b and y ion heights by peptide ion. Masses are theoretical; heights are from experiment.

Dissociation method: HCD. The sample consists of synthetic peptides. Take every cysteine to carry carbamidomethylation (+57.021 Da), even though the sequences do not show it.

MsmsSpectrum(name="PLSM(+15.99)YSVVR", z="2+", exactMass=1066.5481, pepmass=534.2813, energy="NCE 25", mz_values=[175.119, 211.144, 274.187, 298.176, 373.256, 385.697, 429.213, 445.212, 460.288, 485.755, 608.275, 623.351, 695.307, 770.387, 857.419, 893.444, 970.503], intensity_values=[8.0, 41.0, 3.0, 8.0, 3.0, 1.0, 7.0, 6.0, 11.0, 9.0, 3.0, 18.0, 1.0, 11.0, 100.0, 2.0, 22.0], assignment=["y(1)", "b(2)", "y(2)", "b(3)", "y(3)", "y(6)++", "y(7)++", "b(4)", "y(4)", "y(8)++", "b(5)", "y(5)", "b(6)", "y(6)", "y(7)", "b(8)", "y(8)"])

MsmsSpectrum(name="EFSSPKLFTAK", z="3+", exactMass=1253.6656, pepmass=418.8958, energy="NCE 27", mz_values=[147.113, 218.150, 233.637, 319.198, 354.226, 402.753, 446.269, 466.266, 489.785, 563.319, 579.350, 707.445, 804.498], intensity_values=[13.0, 7.0, 2.0, 13.0, 5.0, 100.0, 56.0, 19.0, 65.0, 7.0, 19.0, 9.0, 11.0], assignment=["y(1)", "y(2)", "y(4)++", "y(3)", "y(6)++", "y(7)++", "y(8)++", "y(4)", "y(9)++", "y(10)++", "y(5)", "y(6)", "y(7)"])

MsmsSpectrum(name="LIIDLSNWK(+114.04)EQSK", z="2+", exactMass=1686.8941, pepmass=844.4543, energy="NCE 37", mz_values=[147.113, 227.175, 234.145, 455.286, 491.246, 733.384, 919.463, 1033.506, 1120.538, 1233.622, 1348.649, 1461.733], intensity_values=[10.0, 100.0, 19.0, 24.0, 45.0, 42.0, 22.0, 19.0, 47.0, 8.0, 15.0, 14.0], assignment=["y(1)", "b(2)", "y(2)", "b(4)", "y(4)", "y(5)", "y(6)", "y(7)", "y(8)", "y(9)", "y(10)", "y(11)"])